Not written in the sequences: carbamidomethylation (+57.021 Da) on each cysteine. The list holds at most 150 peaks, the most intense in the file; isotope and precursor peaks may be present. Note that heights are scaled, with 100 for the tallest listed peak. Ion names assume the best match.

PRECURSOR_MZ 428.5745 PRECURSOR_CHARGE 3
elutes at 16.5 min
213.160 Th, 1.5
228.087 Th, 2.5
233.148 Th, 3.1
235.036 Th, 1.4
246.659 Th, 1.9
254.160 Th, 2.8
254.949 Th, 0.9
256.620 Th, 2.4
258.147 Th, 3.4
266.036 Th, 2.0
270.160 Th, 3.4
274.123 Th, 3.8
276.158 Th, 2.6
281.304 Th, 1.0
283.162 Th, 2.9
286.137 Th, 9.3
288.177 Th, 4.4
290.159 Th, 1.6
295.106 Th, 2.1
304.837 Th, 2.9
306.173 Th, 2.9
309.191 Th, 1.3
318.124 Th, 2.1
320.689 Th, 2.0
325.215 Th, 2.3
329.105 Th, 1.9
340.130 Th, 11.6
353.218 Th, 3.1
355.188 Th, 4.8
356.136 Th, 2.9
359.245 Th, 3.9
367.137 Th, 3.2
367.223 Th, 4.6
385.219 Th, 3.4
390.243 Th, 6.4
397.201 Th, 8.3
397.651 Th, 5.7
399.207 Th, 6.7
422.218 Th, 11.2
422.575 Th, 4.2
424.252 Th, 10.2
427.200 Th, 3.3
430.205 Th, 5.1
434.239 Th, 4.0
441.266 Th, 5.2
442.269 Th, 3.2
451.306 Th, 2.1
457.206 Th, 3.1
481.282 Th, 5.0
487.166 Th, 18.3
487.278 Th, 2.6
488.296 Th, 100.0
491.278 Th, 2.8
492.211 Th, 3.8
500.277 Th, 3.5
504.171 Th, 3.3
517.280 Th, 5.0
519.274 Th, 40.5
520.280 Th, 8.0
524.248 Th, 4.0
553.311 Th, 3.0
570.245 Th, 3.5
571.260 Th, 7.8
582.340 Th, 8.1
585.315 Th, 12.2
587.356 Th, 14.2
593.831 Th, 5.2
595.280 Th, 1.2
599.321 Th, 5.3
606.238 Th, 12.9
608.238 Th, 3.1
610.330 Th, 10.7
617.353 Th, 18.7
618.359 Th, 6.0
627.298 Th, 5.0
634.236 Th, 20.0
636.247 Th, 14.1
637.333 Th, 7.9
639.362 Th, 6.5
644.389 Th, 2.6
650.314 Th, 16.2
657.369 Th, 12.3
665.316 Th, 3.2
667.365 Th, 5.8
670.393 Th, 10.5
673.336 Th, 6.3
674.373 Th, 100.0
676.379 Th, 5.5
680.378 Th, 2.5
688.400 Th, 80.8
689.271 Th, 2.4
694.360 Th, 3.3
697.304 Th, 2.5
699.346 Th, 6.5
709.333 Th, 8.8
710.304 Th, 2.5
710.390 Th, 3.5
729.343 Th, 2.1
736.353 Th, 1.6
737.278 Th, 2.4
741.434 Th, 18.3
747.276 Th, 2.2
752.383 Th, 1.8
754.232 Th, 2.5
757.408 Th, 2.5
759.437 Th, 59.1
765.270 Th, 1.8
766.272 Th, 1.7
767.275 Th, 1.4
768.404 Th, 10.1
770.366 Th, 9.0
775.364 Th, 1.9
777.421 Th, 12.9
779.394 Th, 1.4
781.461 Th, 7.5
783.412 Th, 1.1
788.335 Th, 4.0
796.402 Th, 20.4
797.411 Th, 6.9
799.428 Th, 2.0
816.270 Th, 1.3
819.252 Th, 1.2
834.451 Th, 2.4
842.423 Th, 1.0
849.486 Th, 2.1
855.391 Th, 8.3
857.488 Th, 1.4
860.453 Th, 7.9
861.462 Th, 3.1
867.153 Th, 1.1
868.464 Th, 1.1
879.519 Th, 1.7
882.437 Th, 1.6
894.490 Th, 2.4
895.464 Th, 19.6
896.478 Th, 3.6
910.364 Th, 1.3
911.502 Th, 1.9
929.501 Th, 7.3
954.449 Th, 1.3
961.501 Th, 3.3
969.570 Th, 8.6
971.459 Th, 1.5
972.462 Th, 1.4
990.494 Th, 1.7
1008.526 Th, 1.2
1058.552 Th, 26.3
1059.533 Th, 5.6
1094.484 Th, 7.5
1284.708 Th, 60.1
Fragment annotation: y2 +EK 276.16; y5 +EVI 617.35; y6 +G 674.37; y7 +W 860.45; y8 +T 961.50; y9 +P 1058.55; y10^2+ +K 593.83; b4 424.25; b5 +W 610.33; b6 +G 667.37; b7 +E 796.40; b8 +V 895.46; y2-H2O 258.15; y7-NH3^2+ 422.22; y10-NH3^2+ 585.32; a5 582.34; a6 639.36; a7 768.40; precursor-H2O^3+ 422.58; y5 iso1 618.36; b7 iso1 797.41; y7 iso1 861.46
Shortlist:
  PKPTWGEVIEK (near certain)
Mods: none | Formula: C60H94N14O17 | Mass error: +7.4 ppm | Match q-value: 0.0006 | Protein: NADH dehydrogenase (AM587_10008557, W2GI46) | Location: 45-55 | Precursor neutral mass: 1282.702 Da | Cleavage: one end was not made by the enzyme | Order not fixed by the main ion series: E10-K11

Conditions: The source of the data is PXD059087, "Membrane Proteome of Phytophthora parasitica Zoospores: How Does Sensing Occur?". Sample organism: Phytophthora nicotianae. Enzymatic digestion was performed using trypsin. Spectra from timsTOF Pro.